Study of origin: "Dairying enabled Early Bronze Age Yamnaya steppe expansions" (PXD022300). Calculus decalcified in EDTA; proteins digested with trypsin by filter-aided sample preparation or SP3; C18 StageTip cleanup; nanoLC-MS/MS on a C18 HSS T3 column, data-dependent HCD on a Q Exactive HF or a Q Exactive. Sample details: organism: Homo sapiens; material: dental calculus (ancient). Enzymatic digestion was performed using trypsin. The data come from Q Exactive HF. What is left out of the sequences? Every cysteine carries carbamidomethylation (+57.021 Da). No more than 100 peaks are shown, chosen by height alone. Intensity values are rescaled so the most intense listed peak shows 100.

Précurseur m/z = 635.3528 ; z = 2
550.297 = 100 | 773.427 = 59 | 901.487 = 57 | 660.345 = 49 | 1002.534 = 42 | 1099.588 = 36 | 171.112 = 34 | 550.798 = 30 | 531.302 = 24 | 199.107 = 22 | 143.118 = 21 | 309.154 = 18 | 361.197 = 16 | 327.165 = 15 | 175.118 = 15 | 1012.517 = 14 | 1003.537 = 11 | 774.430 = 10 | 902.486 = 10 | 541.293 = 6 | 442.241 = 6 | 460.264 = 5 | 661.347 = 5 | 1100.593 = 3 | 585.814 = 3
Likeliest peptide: VAPTQLEAVWR
Est. probability: 99%
Elemental formula: C58H92N16O16 | Precursor error: +2.6 ppm | Backbone bonds with an ion: 10 of 10 | Order taken from the database: none
Fragment annotation: [(143.118, "a2"), (171.112, "b2"), (175.118, "y1"), (199.107, "int PT"), (309.154, "int PTQ-H2O"), (327.165, "int PTQ"), (361.197, "y2"), (442.241, "y7-H2O^2"), (460.264, "y3"), (531.302, "y4"), (541.293, "y9-H2O^2"), (550.297, "y9^2"), (550.798, "y9^2 isotope"), (585.814, "y10^2"), (660.345, "y5"), (661.347, "y5 isotope"), (773.427, "y6"), (774.430, "y6 isotope"), (901.487, "y7"), (902.486, "y7 isotope"), (1002.534, "y8"), (1003.537, "y8 isotope"), (1099.588, "y9"), (1100.593, "y9 isotope")]